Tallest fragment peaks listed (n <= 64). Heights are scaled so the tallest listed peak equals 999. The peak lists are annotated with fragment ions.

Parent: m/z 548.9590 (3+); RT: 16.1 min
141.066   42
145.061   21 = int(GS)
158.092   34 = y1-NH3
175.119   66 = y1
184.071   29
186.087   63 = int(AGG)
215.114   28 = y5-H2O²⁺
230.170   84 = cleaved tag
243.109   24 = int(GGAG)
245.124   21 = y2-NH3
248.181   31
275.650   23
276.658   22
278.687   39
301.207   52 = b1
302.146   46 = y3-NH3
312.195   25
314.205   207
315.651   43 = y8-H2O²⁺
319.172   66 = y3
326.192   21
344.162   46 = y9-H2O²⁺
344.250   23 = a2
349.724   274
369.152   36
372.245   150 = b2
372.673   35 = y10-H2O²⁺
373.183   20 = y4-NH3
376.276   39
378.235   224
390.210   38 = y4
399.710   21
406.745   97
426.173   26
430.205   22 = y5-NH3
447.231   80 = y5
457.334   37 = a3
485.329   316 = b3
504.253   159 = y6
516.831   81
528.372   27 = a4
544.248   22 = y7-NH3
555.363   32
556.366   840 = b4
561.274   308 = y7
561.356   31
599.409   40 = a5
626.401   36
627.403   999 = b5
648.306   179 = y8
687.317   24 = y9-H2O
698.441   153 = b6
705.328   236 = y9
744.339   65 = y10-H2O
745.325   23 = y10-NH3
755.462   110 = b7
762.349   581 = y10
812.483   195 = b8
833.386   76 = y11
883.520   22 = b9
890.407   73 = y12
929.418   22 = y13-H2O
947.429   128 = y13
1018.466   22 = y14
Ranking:
- [TMT6plex]-AALAAAGGAGGSGGGAGSR (99%)
Chemical formula: C63[13C]4H114N23[15N]O24 | Monoisotopic mass: 1643.8542 Da | Precursor mass error: +0.6 ppm | Matched intensity: 81% | Cleavages seen: 17 of 18 | Species: Rattus norvegicus

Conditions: The material is from Rattus norvegicus. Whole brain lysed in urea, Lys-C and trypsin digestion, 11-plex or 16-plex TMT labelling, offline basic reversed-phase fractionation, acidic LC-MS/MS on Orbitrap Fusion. Digestion was done with trypsin. Instrument and fragmentation method: Orbitrap Fusion, HCD.